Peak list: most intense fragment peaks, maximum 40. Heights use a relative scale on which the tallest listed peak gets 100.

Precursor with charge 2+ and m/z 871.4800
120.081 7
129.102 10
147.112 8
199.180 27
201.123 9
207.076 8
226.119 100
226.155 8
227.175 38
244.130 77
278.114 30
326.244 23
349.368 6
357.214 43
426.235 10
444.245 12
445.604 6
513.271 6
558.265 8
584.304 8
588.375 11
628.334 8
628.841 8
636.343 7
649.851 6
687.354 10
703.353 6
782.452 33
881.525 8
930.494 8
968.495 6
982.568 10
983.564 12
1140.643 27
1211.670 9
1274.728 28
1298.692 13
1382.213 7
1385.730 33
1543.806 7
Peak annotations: 129.102 [y(1)-H2O]; 147.112 [y(1)]; 199.180 [internal LL-CO]; 201.123 [internal LS]; 226.119 [b(2)-H2O]; 227.175 [internal LL]; 244.130 [b(2)]; 357.214 [b(3)]; 426.235 [b(4)-H2O]; 444.245 [b(4)]; 513.271 [b(5)-H2O]; 584.304 [b(6)-H2O]; 588.375 [y(6)]; 649.851 [y(14) 2+]; 782.452 [y(8)]; 881.525 [y(9)]; 982.568 [y(10)]; 983.564 [y(10) isotope]; 1140.643 [y(12)]; 1211.670 [y(13)]; 1298.692 [y(14)]; 1385.730 [y(15)]
What it could be: {"(+43.01)-SLLSSASATVGHGLTAVK": 0.99}
Modified residues: carbamylation on the N-terminus | Calculated monoisotopic mass: 1740.9370 Da | Bonds covered: 10 of 17 | From protein: Protein NOXP20 (FAM114A1, Q8IWE2) | Observed mass: 1740.945 Da

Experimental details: Species sampled: Homo sapiens. The sample: material: lung tissue; clinical group: lung squamous cell carcinoma tumor; method: label-free LC-MS/MS, Q Exactive, basic reversed-phase fractionation; fraction: bRPLC fraction 10. Protease for the digest: trypsin. Precursors were fragmented using HCD.